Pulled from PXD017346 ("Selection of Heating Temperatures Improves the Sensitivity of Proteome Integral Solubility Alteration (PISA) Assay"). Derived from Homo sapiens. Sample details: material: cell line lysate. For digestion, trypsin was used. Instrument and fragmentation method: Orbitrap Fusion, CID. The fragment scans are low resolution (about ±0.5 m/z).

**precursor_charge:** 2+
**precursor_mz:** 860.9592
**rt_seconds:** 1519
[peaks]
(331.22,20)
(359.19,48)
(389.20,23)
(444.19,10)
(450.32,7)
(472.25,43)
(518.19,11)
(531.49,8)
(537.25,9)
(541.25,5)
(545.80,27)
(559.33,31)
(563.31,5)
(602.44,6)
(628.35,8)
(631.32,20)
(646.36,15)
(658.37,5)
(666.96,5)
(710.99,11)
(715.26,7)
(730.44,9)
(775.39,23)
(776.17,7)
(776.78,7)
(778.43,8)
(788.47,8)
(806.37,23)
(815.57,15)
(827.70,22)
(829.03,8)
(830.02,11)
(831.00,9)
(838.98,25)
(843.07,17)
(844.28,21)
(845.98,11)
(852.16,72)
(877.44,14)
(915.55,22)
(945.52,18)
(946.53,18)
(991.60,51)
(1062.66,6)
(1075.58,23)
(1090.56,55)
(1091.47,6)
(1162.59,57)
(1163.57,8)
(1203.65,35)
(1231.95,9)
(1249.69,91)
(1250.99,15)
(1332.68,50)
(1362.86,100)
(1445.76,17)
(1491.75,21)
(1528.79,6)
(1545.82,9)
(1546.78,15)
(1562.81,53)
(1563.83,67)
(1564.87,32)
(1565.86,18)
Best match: [TMT6plex]-ELSSC[Carbamidomethyl]ANVLELTR 99%
Elemental formula: C69[13C]4H126N19[15N]O25S; Mass error: +0.6 ppm; Bonds covered: 12 of 12; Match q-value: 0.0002; Protein's organism: Homo sapiens; Measured neutral mass: 1719.904 Da
Marked peaks:
mz,ion
331.22,a1
359.19,b1
389.20,y3
444.19,a2
472.25,b2
518.19,y4
541.25,b3-H2O
559.33,b3
628.35,b4-H2O
631.32,y5
646.36,b4
730.44,y6
778.43,a5
788.47,b5-H2O
806.37,b5
852.16,parent-H2O(2+)
877.44,b6
915.55,y8
991.60,b7
1062.66,a8
1075.58,y9
1090.56,b8
1091.47,b8 isotope
1162.59,y10
1163.57,y10 isotope
1203.65,b9
1249.69,y11
1332.68,b10
1362.86,y12
1445.76,b11
1528.79,b12-H2O
1546.78,b12